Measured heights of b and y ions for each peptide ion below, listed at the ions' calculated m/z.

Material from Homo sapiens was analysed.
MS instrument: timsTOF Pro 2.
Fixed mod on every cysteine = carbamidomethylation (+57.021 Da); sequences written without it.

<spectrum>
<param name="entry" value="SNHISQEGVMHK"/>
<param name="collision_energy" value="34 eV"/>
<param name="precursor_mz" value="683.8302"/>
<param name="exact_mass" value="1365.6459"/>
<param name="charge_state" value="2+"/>
<mz_array>1220.548 1083.489 1028.519 952.448 915.435 828.403 796.358 700.345 667.316 571.302 539.257 452.225 415.212 339.141 284.172</mz_array>
<intensity_array>27 26 38 12 95 14 35 50 56 30 48 62 68 100 43</intensity_array>
<ann>"b11" "b10" "y9" "b9" "y8" "y7" "b7" "y6" "b6" "y5" "b5" "b4" "y3" "b3" "y2"</ann>
</spectrum>

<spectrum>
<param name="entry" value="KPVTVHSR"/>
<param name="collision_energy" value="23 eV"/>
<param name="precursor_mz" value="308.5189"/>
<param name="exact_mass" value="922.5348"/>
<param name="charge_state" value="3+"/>
<mz_array>698.394 599.326 498.278 426.271 399.210 398.227 349.701 325.223 300.167 262.151 249.643 200.109</mz_array>
<intensity_array>46 100 21 11 43 29 35 21 27 29 38 31</intensity_array>
<ann>"y6" "y5" "y4" "b4" "y3" "y7++" "y6++" "b3" "y5++" "y2" "y4++" "y3++"</ann>
</spectrum>

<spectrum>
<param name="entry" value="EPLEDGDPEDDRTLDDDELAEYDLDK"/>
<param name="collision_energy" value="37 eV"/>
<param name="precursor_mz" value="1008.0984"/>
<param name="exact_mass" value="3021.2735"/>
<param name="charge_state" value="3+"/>
<mz_array>1324.536 1277.533 1220.020 1191.509 1133.995 1097.427 966.478 964.387 963.434 906.874 853.394 782.357 777.346 756.305 720.804 663.291 653.314 584.256 490.251 469.229 375.224 340.187 262.140</mz_array>
<intensity_array>67 26 39 56 71 12 29 17 45 61 44 26 62 28 59 51 49 27 26 24 100 48 76</intensity_array>
<ann>"b23++" "y22++" "y21++" "y20++" "y19++" "b10" "y8" "b17++" "y16++" "b16++" "y7" "y6" "y13++" "b7" "y12++" "y11++" "y5" "b5" "y4" "b4" "y3" "b3" "y2"</ann>
</spectrum>

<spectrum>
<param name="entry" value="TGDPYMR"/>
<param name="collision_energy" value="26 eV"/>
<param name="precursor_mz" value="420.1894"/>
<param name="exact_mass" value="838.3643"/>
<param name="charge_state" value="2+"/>
<mz_array>738.324 681.302 566.276 534.219 469.223 306.159 274.103</mz_array>
<intensity_array>9 8 100 4 17 7 9</intensity_array>
<ann>"y6" "y5" "y4" "b5" "y3" "y2" "b3"</ann>
</spectrum>

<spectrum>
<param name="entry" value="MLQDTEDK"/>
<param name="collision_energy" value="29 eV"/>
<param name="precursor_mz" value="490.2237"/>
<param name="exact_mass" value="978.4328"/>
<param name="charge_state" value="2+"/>
<mz_array>848.400 735.316 718.308 607.257 589.265 492.230 391.182 373.190 262.140 245.132</mz_array>
<intensity_array>16 58 42 66 12 60 100 27 57 40</intensity_array>
<ann>"y7" "y6" "b6" "y5" "b5" "y4" "y3" "b3" "y2" "b2"</ann>
</spectrum>

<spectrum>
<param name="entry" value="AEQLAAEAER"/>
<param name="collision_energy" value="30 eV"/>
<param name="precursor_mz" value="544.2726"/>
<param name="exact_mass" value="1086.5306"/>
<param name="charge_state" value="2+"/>
<mz_array>887.458 759.400 646.315 584.304 575.278 513.267 504.241 442.230 375.199 329.146 304.162 201.087</mz_array>
<intensity_array>15 59 99 10 100 12 38 14 39 33 8 5</intensity_array>
<ann>"y8" "y7" "y6" "b6" "y5" "b5" "y4" "b4" "y3" "b3" "y2" "b2"</ann>
</spectrum>

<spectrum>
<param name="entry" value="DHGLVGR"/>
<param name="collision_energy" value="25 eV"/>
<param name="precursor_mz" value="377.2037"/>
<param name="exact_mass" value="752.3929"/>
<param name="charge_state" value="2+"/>
<mz_array>638.373 522.267 501.314 444.293 423.199 331.209 310.115 253.093</mz_array>
<intensity_array>20 6 100 29 32 47 39 36</intensity_array>
<ann>"y6" "b5" "y5" "y4" "b4" "y3" "b3" "b2"</ann>
</spectrum>

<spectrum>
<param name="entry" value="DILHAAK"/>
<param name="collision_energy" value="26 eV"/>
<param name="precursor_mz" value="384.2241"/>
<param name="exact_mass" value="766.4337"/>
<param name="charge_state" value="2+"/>
<mz_array>550.298 539.330 479.261 426.246 289.187 218.150</mz_array>
<intensity_array>17 64 29 100 96 53</intensity_array>
<ann>"b5" "y5" "b4" "y4" "y3" "y2"</ann>
</spectrum>

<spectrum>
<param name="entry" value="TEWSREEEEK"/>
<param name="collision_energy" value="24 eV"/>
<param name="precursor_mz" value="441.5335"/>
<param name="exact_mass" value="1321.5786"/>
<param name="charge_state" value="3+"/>
<mz_array>918.395 906.416 789.353 663.283 611.273 546.751 534.241 453.712 405.198 276.155 203.103</mz_array>
<intensity_array>40 39 35 45 47 100 44 68 54 52 54</intensity_array>
<ann>"b7" "y7" "b6" "y5" "y9++" "y8++" "y4" "y7++" "y3" "y2" "y3++"</ann>
</spectrum>